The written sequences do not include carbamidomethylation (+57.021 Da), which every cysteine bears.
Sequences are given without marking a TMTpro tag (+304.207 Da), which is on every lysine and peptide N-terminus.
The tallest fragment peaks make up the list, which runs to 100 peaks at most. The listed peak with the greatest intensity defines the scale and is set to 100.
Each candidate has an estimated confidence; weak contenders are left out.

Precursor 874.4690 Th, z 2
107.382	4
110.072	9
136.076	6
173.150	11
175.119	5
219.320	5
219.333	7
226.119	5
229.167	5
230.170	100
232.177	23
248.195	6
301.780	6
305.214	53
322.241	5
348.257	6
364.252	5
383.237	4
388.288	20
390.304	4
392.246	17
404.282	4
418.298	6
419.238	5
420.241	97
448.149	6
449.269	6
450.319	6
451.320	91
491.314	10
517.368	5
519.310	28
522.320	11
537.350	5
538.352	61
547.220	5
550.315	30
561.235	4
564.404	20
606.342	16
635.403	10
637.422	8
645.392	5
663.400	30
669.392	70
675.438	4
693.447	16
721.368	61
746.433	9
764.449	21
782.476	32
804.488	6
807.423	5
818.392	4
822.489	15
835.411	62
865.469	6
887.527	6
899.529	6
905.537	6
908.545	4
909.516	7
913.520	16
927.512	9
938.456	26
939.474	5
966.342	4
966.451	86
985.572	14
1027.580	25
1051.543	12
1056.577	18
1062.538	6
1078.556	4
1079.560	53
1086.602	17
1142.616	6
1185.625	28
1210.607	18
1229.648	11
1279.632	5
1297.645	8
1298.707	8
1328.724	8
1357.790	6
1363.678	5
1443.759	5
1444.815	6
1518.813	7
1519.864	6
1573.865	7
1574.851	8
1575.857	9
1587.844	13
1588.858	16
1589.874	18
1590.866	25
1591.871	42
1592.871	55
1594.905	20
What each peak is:
ion	m/z
b1	420.241
y1	451.320
b6	966.451
y3	669.392
b5	835.411
y2	538.352
b4	721.368
tag ion	305.214
y4	782.476
b2	519.310
a6	938.456
a1	392.246
b3	606.342
y5	913.520
a2	491.314
int(SDNM)	448.149
b5-NH3	818.392
First choice: DVSDNMIMSK - confident, 99%
Modified residues: only the fixed ones | Molecular formula: C61[13C]14H128N14[15N]4O24S2 | Precursor error: +5.3 ppm | Share of listed intensity explained: 42% | Backbone bonds with an ion: 9 of 9 | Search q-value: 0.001 | Observed mass: 1746.923 Da | Order not shown by the fragments: none

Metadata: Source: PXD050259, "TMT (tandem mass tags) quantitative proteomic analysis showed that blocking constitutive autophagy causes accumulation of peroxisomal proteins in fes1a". Sample species: Arabidopsis thaliana. Sample conditions: material: seedlings; medium: MS solid medium. Proteins were digested with trypsin. Peptides were fragmented with HCD and the spectra were recorded on Q Exactive HF.